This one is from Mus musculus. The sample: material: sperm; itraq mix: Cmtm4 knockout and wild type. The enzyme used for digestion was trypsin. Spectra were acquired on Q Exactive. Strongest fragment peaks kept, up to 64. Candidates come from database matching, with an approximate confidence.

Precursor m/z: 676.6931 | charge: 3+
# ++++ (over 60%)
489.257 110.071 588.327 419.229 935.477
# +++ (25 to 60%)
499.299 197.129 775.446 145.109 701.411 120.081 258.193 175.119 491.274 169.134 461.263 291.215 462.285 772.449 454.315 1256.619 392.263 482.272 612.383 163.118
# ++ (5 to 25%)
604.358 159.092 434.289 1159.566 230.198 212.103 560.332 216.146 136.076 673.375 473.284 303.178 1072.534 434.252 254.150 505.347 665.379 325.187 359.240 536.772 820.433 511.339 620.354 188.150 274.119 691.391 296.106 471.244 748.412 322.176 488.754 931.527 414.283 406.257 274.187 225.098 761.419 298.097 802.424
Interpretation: [iTRAQ4plex]-ASWVLAPSHC[Carbamidomethyl]YLPNLR (confidence 0.99)
Modifications: an iTRAQ 4-plex tag on the N-terminus and carbamidomethylation on C10
Formula: C90[13C]3H142N25[15N]O23S
Monoisotopic mass: 2027.0533 Da
Mass error: +2.1 ppm
Matched intensity: 57%
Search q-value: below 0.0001
Protein match: Probable inactive serine protease 37 (Prss37, Q9DAA4)
Fragment matches: imm. H = 110.07; imm. Y = 136.08; intact tag = 145.11; imm. W = 159.09; y1 = 175.12; a1 = 188.15; int PN = 212.10; b1 = 216.15; int SH = 225.10; int SW = 274.12; int HC[Carbamidomethyl] = 298.10; b2 = 303.18; int LPN = 325.19; a3 = 461.26; b3-H2O = 471.24; y4-NH3 = 482.27; b3 = 489.26; y4 = 499.30; y8^2+ = 536.77; a4 = 560.33; b4 = 588.33; y5 = 612.38; b5 = 701.41; b6 = 772.45; y6 = 775.45; y7 = 935.48; y8 = 1072.53; y9 = 1159.57; y10 = 1256.62